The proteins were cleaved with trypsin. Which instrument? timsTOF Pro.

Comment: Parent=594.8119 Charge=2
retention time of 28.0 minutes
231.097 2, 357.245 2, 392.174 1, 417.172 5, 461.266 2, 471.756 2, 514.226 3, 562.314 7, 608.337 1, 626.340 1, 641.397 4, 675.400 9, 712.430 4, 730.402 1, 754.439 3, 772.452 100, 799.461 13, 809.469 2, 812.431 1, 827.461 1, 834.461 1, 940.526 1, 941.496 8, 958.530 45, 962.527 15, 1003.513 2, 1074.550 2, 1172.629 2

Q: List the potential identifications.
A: TEWPLTGGSIK
Confidence in the match: 99%

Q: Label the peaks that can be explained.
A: 231.097 -> b2 | 417.172 -> b3 | 461.266 -> y5 | 514.226 -> b4 | 562.314 -> y6 | 675.400 -> y7 | 754.439 -> y8-18 | 772.452 -> y8 | 940.526 -> y9-18 | 941.496 -> y9-17 | 958.530 -> y9

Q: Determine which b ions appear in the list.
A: b2, b3 and b4.

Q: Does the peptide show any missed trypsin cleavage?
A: Missed cleavages: none.